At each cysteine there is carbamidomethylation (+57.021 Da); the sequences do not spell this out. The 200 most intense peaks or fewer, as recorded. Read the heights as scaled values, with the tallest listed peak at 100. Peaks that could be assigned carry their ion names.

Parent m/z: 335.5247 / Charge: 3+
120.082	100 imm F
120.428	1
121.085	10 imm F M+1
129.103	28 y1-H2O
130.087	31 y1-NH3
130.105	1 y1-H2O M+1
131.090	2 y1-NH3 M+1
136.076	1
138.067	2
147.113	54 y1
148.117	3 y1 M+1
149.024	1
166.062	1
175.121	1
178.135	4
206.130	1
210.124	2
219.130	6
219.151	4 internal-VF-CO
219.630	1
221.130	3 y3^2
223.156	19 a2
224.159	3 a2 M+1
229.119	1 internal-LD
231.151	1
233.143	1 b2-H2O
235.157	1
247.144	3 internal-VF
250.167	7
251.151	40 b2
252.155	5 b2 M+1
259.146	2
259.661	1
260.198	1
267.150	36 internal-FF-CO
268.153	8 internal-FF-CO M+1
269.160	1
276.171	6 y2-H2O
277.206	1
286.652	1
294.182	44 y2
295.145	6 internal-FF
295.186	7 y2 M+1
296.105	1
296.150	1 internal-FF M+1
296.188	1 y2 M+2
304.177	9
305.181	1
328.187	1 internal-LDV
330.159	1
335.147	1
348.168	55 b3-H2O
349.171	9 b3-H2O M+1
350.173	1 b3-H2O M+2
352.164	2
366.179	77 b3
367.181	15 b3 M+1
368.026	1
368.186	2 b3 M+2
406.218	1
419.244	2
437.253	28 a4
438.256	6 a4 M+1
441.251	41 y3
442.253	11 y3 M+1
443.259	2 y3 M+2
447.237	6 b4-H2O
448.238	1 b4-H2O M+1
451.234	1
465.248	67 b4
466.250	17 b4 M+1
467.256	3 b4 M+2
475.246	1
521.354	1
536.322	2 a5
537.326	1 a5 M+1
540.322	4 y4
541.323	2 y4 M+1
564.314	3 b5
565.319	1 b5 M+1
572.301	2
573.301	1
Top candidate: HLDVVFFK
Match probability: 99%
PTMs: none; Calculated monoisotopic mass: 1003.5491 Da; Error: +3.1 ppm; Explained intensity: 94%; Cleavages seen: 6 of 7; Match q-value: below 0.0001; Protein match: Thioredoxin H3 (TRX3, Q42403); Position in protein: 56-63; Organism: Arabidopsis thaliana

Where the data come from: Species of origin: Arabidopsis thaliana. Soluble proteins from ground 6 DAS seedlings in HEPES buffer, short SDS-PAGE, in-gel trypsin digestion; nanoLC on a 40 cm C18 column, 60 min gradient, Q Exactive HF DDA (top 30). Recorded for this sample: strain: Col-0; genotype: wild type; material: seedlings (cotyledons); treatment: none (no lincomycin); time: 6 days after sowing; extract: soluble protein fraction. Protein digestion was performed with trypsin.